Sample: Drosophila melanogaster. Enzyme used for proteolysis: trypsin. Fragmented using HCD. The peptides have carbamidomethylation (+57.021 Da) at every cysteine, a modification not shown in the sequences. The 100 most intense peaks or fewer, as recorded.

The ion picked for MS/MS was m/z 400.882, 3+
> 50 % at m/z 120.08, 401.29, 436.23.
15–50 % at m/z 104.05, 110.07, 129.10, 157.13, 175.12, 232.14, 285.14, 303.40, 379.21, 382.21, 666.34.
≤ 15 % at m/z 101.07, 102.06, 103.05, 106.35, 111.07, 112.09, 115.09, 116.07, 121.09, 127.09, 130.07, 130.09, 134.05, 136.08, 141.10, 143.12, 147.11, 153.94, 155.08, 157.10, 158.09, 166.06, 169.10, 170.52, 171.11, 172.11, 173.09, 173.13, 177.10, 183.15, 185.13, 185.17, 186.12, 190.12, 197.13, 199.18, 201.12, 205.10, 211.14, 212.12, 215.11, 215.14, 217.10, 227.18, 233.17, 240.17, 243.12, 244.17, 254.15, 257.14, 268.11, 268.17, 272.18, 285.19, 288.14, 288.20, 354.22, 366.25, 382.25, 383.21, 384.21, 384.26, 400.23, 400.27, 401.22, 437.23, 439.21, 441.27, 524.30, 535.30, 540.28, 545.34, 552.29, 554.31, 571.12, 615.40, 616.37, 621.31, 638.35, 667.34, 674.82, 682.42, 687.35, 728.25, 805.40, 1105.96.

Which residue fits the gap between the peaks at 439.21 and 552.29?
The spacing comes out at 113.08. That corresponds to leucine or isoleucine (L/I), residue mass 113.08.

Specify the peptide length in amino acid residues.
A total of 11 residues.

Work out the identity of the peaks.
y1	175.12
y2	232.14
y3	379.21
y4	436.23
y5	535.30
b2	285.14
b4	439.21
b5	552.29
b6	666.34
y1-NH3	158.09
y2-NH3	215.11
b8-NH3	805.40
a2	257.14
a5	524.30
a6	638.35
internal PG-CO	127.09
internal VG-CO	129.10
internal GL-CO	143.12
internal PG	155.08
internal VG	157.10
internal GL	171.11
internal GF-CO	177.10
internal GF	205.10
internal PGL	268.17
internal PGLN	382.21
imm H	110.07
imm R-NH3	112.09
imm F	120.08
imm F isotope	121.09
internal PGLN isotope	383.21
y4 isotope	437.23
b6 isotope	667.34

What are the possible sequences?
{"FHPGLNVGFGR": "confident"}

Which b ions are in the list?
b2, b4, b5 and b6.